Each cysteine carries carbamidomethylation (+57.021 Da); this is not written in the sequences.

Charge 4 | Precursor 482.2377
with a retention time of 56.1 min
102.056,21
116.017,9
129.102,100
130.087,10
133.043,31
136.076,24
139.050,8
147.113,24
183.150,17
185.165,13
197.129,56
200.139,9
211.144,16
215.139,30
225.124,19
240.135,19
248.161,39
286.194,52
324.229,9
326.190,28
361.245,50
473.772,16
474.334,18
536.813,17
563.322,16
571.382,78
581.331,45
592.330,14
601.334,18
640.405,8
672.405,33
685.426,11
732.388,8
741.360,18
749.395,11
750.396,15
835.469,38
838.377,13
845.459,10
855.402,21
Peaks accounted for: none
Proposed peptide: no peptide assigned

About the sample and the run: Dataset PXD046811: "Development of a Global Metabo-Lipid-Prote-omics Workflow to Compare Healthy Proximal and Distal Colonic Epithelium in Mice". The material is from Mus musculus. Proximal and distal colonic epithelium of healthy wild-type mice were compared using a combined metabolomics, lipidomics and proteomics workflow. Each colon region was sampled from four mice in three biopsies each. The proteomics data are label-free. Sample details: genotype: wild type; health: healthy. Cleaved with trypsin. Fragmentation: HCD; instrument: Q Exactive HF-X.